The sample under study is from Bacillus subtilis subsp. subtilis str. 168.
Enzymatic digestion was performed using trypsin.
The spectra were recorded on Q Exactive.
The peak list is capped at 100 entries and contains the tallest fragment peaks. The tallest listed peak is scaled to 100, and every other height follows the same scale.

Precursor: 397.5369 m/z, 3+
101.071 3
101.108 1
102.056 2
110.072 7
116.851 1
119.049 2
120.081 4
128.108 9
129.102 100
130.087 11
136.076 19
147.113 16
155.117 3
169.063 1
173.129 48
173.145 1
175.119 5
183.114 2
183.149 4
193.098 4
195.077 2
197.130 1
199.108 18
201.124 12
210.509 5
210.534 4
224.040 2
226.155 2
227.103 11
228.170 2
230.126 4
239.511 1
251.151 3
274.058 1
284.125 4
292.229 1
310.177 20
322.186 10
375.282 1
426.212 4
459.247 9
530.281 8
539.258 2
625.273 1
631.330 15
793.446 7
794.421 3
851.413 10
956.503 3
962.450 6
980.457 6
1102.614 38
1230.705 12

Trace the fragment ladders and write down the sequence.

From precursor m/z 397.5369 and charge 3+, the neutral mass comes to 1189.589 Da.

y ions read from the C-terminal end; the starting point is water plus a proton (19.018):
y1 175.119: +156.101 = R
y2 322.186: +147.067 = F
y3 459.247: +137.061 = H
y4 530.281: +71.034 = A
y5 631.330: +101.049 = T
y7 851.413: +220.083 = perhaps G + Y (order unknown)
y8 980.457: +129.044 = E
Final y -> MH+: 210.14 = perhaps L/I + P (order unknown)

So far the sequence reads [gap 210.14]E[gap 220.083]TAHFR, with masses in place of the unread parts.

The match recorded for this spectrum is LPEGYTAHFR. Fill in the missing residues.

210.14 Da is LP, whose residues add up to 210.137.
220.083 Da is GY, whose residues add up to 220.085.
Calculated mass 1189.588 Da; observed 1189.589 Da.

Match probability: 0.99
Annotation:
immonium Y 136.076
y(5) 631.330
y(7) 851.413
y(2) 322.186
y(3) 459.247
y(4) 530.281
immonium H 110.072
y(8)-H2O 962.450
y(8) 980.457
y(1) 175.119
y(7) 2+ 426.212
internal-PEG 284.125
a(2) 183.149
y(3) 2+ 230.126
immonium F 120.081
immonium E 102.056
y(9) 2+ 539.258